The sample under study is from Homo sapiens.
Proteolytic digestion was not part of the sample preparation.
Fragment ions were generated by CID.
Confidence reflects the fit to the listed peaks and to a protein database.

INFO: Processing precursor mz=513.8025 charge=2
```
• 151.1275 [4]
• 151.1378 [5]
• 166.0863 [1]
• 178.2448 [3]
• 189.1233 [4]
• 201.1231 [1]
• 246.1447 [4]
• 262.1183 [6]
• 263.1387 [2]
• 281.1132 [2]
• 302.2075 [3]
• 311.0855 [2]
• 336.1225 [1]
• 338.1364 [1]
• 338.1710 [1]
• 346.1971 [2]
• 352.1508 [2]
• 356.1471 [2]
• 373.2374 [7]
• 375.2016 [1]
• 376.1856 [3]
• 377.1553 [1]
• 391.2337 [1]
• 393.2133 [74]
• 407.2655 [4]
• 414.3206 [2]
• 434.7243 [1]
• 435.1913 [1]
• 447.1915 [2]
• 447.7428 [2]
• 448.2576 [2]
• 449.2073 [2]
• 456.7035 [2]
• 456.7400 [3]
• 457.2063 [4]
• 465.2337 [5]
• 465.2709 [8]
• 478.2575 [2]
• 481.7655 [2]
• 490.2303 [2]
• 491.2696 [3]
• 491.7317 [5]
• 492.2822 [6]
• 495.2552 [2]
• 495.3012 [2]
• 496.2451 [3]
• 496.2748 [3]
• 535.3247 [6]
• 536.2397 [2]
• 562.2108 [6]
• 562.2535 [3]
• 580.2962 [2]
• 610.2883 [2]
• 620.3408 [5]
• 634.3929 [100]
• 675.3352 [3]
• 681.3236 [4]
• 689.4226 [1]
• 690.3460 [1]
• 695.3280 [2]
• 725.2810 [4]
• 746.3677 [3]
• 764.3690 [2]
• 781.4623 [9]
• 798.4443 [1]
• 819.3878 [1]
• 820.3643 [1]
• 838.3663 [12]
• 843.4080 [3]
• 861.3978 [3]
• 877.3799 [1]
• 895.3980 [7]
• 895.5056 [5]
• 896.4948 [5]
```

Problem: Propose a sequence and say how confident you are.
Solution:
- PLPVQVFNL, probability 99%

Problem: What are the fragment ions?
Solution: y2+ = 246.1447, internal-FN = 262.1183, y3-H2O+ = 375.2016, y3-NH3+ = 376.1856, y3+ = 393.2133, b4+ = 407.2655, y4+ = 492.2822, b5+ = 535.3247, y5+ = 620.3408, b6+ = 634.3929, b7+ = 781.4623, b8+ = 895.5056
Apparently also in the isolation window: SLMDDYLGL, charge 2, m/z 513.74; its peaks: y2+ = 189.1233, b2+ = 201.1231, y3+ = 302.2075, b4+ = 447.1915, y4+ = 465.2709, y5+ = 580.2962, y6+ = 695.3280, b6+ = 725.2810, b7+ = 838.3663